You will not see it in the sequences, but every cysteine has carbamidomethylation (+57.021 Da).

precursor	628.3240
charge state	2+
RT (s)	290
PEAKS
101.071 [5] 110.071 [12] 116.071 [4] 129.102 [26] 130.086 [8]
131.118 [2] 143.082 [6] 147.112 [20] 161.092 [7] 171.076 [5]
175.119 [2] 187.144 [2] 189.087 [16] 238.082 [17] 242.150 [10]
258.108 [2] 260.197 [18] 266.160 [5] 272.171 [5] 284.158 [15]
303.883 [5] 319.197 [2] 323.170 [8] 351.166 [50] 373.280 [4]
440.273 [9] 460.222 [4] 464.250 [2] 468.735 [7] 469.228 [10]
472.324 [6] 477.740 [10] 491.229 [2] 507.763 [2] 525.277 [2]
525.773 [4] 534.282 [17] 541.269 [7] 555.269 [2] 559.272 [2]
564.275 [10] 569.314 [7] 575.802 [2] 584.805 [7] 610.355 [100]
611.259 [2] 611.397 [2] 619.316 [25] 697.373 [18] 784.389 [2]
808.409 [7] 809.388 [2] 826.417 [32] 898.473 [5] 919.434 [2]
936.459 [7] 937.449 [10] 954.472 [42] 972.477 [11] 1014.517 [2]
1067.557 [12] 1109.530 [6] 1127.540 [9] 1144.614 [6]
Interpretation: STIQEQERHK (0.99)
Mods: none | Elemental formula: C51H86N18O19 | Calculated monoisotopic mass: 1254.6317 Da | Matched intensity: 57% | Bonds covered: 9 of 9 | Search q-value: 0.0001 | Stretches of unproven order: none
Fragment assignments: y1 at 147.11 | y3 at 440.27 | y4 at 569.31 | y5 at 697.37 | y6 at 826.42 | y7 at 954.47 | y7²⁺ at 477.74 | y8 at 1067.56 | y8²⁺ at 534.28 | y9²⁺ at 584.81 | b2 at 189.09 | b5 at 559.27 | b8 at 972.48 | b9 at 1109.53 | b9²⁺ at 555.27 | y1-H2O at 129.10 | y1-NH3 at 130.09 | y2-H2O at 266.16 | y6-H2O at 808.41 | y6-NH3 at 809.39 | y7-H2O at 936.46 | y7-NH3 at 937.45 | y7-H2O²⁺ at 468.74 | y7-NH3²⁺ at 469.23 | y8-H2O²⁺ at 525.28 | y8-NH3²⁺ at 525.77 | y9-H2O²⁺ at 575.80 | b2-H2O at 171.08 | b3-H2O at 284.16 | a2 at 161.09 | precursor-H2O²⁺ at 619.32 | IQ internal at 242.15 | QE internal at 258.11 | imm. Q at 101.07 | imm. H at 110.07

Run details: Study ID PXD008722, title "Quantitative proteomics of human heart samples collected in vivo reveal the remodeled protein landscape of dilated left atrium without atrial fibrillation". Taxon: Homo sapiens. Tissue homogenized, TCA precipitated, reduced/alkylated, Lys-C/trypsin in-solution digest, C18 SepPak desalting, high-pH reversed-phase prefractionation into 12 fractions; nano-LC C18 1 h gradient, Q Exactive HF, positive ESI, data-dependent Top12 HCD. Recorded for this sample: material: right atrium biopsy; clinical group: mitral valve regurgitation; fraction: 2. Digest: trypsin. Fragmentation was carried out by HCD.